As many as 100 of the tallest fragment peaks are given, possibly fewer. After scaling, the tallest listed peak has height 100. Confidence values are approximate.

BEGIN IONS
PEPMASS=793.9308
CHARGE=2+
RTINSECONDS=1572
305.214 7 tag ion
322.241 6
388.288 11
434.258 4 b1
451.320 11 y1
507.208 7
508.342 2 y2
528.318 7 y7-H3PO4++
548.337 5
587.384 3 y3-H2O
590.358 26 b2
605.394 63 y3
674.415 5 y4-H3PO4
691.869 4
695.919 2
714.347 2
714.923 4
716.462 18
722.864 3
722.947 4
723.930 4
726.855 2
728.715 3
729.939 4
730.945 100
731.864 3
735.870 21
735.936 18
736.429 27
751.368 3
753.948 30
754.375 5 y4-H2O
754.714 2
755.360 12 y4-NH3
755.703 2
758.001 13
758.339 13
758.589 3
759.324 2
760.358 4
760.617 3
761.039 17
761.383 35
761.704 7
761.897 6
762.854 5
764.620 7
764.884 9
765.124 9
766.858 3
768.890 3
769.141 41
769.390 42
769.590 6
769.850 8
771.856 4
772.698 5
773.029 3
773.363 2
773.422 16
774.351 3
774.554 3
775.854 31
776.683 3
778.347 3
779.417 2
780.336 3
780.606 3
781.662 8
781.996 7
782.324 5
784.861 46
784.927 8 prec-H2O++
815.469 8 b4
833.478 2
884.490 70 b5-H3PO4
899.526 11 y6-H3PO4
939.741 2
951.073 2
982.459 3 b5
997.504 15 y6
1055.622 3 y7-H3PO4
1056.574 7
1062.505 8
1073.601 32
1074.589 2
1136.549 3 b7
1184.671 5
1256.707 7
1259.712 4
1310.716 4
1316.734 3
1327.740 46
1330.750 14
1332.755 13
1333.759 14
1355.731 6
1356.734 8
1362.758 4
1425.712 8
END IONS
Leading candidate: [+304.2071]-ERPQS[+79.9663]PGK[+304.2071] (confident)
Chemical formula: C53[13C]14H114N15[15N]4O22P
Theoretical neutral mass: 1585.8475 Da
Mass error: -0.3 ppm
Share of listed intensity explained: 23%
Bond coverage: 6 of 7
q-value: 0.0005
From protein: Proliferation marker protein Ki-67 (Mki67, E9PVX6)
Species: Mus musculus
Residues whose order the peaks leave open: P3-Q4

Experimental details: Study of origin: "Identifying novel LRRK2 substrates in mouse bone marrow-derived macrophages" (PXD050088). Biological source: Mus musculus. Digestion of the proteins employed trypsin. Spectra were acquired by CID fragmentation; the instrument was Orbitrap Eclipse.